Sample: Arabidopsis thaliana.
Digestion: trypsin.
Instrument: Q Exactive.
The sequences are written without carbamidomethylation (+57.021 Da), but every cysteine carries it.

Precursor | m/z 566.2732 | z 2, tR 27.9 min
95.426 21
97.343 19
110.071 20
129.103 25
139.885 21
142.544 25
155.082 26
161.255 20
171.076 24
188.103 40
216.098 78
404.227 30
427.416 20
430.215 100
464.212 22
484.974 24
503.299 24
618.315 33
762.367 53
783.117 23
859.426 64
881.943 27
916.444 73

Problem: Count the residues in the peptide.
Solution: The peptide has 11 residues.

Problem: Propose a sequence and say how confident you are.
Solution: NTGPGSDVTQR [0.99]

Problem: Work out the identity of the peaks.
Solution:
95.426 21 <none>
97.343 19 <none>
110.071 20 <none>
129.103 25 <none>
139.885 21 <none>
142.544 25 <none>
155.082 26 <internal-GP>
161.255 20 <none>
171.076 24 <none>
188.103 40 <a2>
216.098 78 <b2>
404.227 30 <y3>
427.416 20 <none>
430.215 100 <y8(2+)>
464.212 22 <none>
484.974 24 <none>
503.299 24 <y4>
618.315 33 <y5>
762.367 53 <y7>
783.117 23 <none>
859.426 64 <y8>
881.943 27 <none>
916.444 73 <y9>

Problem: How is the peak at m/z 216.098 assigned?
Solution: m/z 216.098: b2, the first 2 residues (NT), charge 1+.